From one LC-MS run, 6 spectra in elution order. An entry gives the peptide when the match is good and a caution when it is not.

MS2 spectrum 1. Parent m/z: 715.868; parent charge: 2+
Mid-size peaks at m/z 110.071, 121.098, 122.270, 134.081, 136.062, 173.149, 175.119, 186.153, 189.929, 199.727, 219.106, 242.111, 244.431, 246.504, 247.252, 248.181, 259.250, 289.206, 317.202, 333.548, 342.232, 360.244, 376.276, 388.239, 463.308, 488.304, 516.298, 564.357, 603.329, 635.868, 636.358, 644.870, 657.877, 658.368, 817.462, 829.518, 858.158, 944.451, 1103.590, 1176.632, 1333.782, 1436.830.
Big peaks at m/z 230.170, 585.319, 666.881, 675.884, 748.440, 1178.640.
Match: [TMT6plex]-SAQS[Phospho]PSTSK[TMT6plex] (probable)
Modifications: a TMT 6/10/11-plex tag on the N-terminus, phosphorylation on S4 and a TMT 6/10/11-plex tag on K9
Intensity explained: 50%
Bonds covered: 7 of 8
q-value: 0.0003
Source protein: E3 ubiquitin-protein ligase TRIP12 (TRIP12, Q14669)
Protein positions: 124-132
What each peak is: 230.17 [tag ion] | 289.21 [a1] | 317.20 [b1] | 360.24 [a2] | 376.28 [y1] | 388.24 [b2] | 463.31 [y2] | 488.30 [a3] | 516.30 [b3] | 564.36 [y3] | 585.32 [b4-H3PO4] | 666.88 [precursor-H3PO4++] | 748.44 [y5] | 817.46 [y6-H3PO4]

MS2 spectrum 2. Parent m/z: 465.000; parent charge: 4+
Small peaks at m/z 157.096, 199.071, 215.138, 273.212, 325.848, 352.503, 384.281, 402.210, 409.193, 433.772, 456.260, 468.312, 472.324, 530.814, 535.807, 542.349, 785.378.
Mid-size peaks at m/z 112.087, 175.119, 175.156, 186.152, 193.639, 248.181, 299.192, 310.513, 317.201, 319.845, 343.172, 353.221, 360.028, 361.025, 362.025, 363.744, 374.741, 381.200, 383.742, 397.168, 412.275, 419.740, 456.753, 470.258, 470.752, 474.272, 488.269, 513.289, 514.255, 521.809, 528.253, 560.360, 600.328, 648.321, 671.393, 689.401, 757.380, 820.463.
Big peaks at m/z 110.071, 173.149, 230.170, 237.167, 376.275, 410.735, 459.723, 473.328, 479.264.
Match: [TMT6plex]-S[Phospho]IHRDHIESPK[TMT6plex] (secure)
Modifications: a TMT 6/10/11-plex tag on the N-terminus, phosphorylation on S1 and a TMT 6/10/11-plex tag on K11
Intensity explained: 60%
Bonds covered: 8 of 10
Source protein: Calmodulin-regulated spectrin-associated protein 2 (CAMSAP2, Q08AD1)
Protein positions: 1268-1278
What each peak is: 110.07 [imm(H)] | 112.09 [imm(R-NH3)] | 230.17 [tag ion] | 237.17 [y2++] | 352.50 [b6+++] | 353.22 [b4-H3PO4++] | 376.28 [y1] | 397.17 [b1] | 402.21 [b4++] | 409.19 [int. HRD] | 410.74 [b5-H3PO4++] | 412.28 [b2-H3PO4] | 459.72 [b5++] | 473.33 [y2] | 479.26 [b6-H3PO4++] | 528.25 [b6++] | 535.81 [b7-H3PO4++] | 542.35 [y3-H2O] | 560.36 [y3] | 600.33 [b8-H3PO4++] | 671.39 [y4-H2O] | 689.40 [y4] | 820.46 [b5-H3PO4]

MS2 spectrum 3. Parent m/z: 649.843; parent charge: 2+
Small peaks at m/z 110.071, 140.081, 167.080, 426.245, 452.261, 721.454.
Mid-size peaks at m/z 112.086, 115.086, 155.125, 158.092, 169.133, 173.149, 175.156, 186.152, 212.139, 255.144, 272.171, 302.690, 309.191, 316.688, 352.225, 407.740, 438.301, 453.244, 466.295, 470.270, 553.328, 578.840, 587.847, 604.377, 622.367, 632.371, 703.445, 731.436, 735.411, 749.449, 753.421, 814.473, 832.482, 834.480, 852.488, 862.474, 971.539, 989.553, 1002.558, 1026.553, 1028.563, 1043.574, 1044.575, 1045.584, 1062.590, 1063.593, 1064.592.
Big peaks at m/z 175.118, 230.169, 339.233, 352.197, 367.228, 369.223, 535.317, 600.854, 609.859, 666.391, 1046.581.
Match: [TMT6plex]-HVS[Phospho]PVTPPR (secure)
Modifications: a TMT 6/10/11-plex tag on the N-terminus and phosphorylation on S3
Intensity explained: 60%
Bonds covered: 7 of 8
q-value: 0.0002
Source protein: Disintegrin and metalloproteinase domain-containing protein 9 (ADAM9, Q13443)
Protein positions: 756-764
What each peak is: 110.07 [imm(H)] | 112.09 [imm(R-NH3)] | 158.09 [y1-NH3] | 175.12 [y1] | 230.17 [tag ion] | 255.14 [y2-NH3] | 272.17 [y2] | 316.69 [b4-H3PO4++] | 339.23 [a1] | 352.20 [y3-NH3] | 367.23 [b1] | 369.22 [y3] | 438.30 [a2] | 452.26 [y4-H2O] | 453.24 [y4-NH3] | 466.30 [b2] | 470.27 [y4] | 535.32 [b3-H3PO4] | 600.85 [precursor-H3PO4++] | 632.37 [b4-H3PO4] | 666.39 [y6] | 731.44 [b5-H3PO4] | 735.41 [y7-H3PO4] | 832.48 [b6-H3PO4] | 834.48 [y8-H3PO4]

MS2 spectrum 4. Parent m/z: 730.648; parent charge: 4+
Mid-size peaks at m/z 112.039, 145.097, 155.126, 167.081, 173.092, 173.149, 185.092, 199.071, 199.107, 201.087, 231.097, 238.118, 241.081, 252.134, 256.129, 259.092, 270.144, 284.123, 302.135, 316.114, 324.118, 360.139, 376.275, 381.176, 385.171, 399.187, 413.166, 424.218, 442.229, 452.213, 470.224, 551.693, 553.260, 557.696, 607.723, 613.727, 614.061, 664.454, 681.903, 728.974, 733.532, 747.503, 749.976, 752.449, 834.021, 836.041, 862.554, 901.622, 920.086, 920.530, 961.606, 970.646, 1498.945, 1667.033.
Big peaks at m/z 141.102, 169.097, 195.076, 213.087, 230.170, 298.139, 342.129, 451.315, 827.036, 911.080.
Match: [Acetyl]-SETAPAETATPAPVEK[TMT6plex]S[Phospho]PAK[TMT6plex]K[TMT6plex] (secure)
Modifications: acetylation on the N-terminus, a TMT 6/10/11-plex tag on K16, phosphorylation on S17, a TMT 6/10/11-plex tag on K20 and a TMT 6/10/11-plex tag on K21
Intensity explained: 50%
Bonds covered: 5 of 20
Source protein: Histone H1.5 (H1-5, P16401)
Protein positions: 2-22
What each peak is: 230.17 [tag ion] | 231.10 [a2] | 241.08 [b2-H2O] | 252.13 [int. TAP-H2O] | 259.09 [b2] | 270.14 [int. TAP] | 284.12 [int. ETA-H2O] | 298.14 [int. PAE] | 302.14 [int. ETA] | 342.13 [b3-H2O] | 360.14 [b3] | 376.28 [y1] | 399.19 [int. ETAP] | 413.17 [b4-H2O] | 451.32 [y4++] | 470.22 [int. PAETA] | 664.45 [y6-H3PO4++] | 728.97 [y7-H3PO4++] | 733.53 [y2] | 827.04 [y9-H3PO4++] | 862.55 [y10-H3PO4++] | 901.62 [y4] | 911.08 [y11-H3PO4++] | 961.61 [y12-H3PO4++] | 970.65 [y5-H3PO4]

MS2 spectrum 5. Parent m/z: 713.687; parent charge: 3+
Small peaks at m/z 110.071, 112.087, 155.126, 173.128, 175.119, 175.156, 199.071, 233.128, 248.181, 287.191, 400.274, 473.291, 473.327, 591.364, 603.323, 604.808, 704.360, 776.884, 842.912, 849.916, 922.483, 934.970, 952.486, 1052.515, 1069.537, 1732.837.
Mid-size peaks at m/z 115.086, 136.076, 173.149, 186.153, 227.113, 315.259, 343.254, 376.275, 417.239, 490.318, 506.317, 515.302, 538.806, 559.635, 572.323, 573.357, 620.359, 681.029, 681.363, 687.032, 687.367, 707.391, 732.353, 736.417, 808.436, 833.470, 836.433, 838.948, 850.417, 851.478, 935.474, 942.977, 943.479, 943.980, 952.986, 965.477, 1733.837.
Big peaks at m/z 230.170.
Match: [TMT6plex]-LYNSEESRPYT[Phospho]NK[TMT6plex] (probable)
Modifications: a TMT 6/10/11-plex tag on the N-terminus, phosphorylation on T11 and a TMT 6/10/11-plex tag on K13
Intensity explained: 60%
Bonds covered: 10 of 12
Source protein: Cyclin-dependent kinase 12 (CDK12, Q9NYV4)
Protein positions: 883-895
What each peak is: 112.09 [imm(R-NH3)] | 136.08 [imm(Y)] | 230.17 [tag ion] | 315.26 [a1] | 343.25 [b1] | 376.28 [y1] | 417.24 [y5-H3PO4++] | 473.29 [y2-NH3] | 490.32 [y2] | 506.32 [b2] | 538.81 [y7-H3PO4++] | 573.36 [y3-H3PO4] | 604.81 [b8++] | 620.36 [b3] | 681.03 [precursor-H3PO4+++] | 681.36 [precursor-H3PO4+++ M+1] | 707.39 [b4] | 736.42 [y4-H3PO4] | 808.44 [a5] | 833.47 [y5-H3PO4] | 836.43 [b5] | 849.92 [y12-H3PO4++] | 850.42 [y12-H3PO4++ M+1] | 965.48 [b6] | 1052.52 [b7] | 1069.54 [y6-H2O]

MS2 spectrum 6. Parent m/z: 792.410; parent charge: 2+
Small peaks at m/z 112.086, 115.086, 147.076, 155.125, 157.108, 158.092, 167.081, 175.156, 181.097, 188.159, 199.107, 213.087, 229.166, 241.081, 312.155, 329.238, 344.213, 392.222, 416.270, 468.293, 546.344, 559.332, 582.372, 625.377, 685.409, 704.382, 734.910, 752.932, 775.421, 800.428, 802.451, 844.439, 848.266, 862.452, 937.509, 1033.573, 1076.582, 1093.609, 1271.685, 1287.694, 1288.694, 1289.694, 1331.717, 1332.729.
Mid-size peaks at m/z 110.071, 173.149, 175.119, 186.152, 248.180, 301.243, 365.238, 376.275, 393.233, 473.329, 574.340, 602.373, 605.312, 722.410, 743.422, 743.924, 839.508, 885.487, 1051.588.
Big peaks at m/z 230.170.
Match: [TMT6plex]-YPDVAS[Phospho]PTLRR (favoured); alternatively [TMT6plex]-YPDVASPT[Phospho]LRR (outside chance)
Source protein: Neuron navigator 2 (NAV2, Q8IVL1)
Protein positions: 1314-1324
What each peak is for the first candidate: 112.09 [imm(R-NH3)] | 157.11 [y1-H2O] | 158.09 [y1-NH3] | 175.12 [y1] | 230.17 [tag ion] | 312.16 [int. PDV] | 365.24 [a1] | 393.23 [b1] | 468.29 [int. PTLR] | 605.31 [b3] | 625.38 [y5-NH3] | 704.38 [b4] | 743.42 [precursor-H3PO4++] | 743.92 [precursor-H3PO4++ M+1] | 775.42 [b5] | 844.44 [b6-H3PO4] | 1093.61 [y10-H3PO4]

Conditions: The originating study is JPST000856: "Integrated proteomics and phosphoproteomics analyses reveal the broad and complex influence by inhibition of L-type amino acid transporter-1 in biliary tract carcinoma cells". The sample is from Homo sapiens. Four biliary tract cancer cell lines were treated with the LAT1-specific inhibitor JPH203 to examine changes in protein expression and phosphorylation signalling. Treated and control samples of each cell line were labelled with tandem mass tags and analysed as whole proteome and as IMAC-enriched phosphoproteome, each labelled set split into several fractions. The sample: strain: HuCCT1; material: biliary tract cancer cells; extract: IMAC phosphopeptide enrichment. Proteins were cut into peptides with trypsin. These spectra were measured on Q Exactive.